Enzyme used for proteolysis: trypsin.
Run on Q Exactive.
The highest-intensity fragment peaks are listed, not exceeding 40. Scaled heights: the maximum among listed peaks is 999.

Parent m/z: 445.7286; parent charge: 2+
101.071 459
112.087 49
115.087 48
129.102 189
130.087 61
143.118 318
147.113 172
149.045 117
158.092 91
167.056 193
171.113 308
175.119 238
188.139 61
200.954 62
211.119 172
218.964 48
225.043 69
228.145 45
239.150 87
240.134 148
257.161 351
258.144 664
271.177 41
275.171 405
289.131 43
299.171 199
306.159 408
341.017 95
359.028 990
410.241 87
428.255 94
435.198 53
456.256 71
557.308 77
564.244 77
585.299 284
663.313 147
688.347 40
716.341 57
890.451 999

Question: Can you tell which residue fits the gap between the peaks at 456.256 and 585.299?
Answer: The peaks are 129.043 apart, matching glutamate (E) with residue mass 129.043.

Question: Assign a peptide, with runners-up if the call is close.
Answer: ARVEEMR
Certainty: 0.99

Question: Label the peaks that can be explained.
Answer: y1 = 175.119 | y2 = 306.159 | y3 = 435.198 | y4 = 564.244 | y5 = 663.313 | b2 = 228.145 | b4 = 456.256 | b5 = 585.299 | b6 = 716.341 | y1-NH3 = 158.092 | y2-NH3 = 289.131 | b2-NH3 = 211.119 | a5 = 557.308 | a6 = 688.347 | parent = 890.451 | imm R-NH3 = 112.087

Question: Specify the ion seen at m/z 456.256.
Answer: Peak at m/z 456.256, assigned b4: the first 4 residues (ARVE), charge 1+.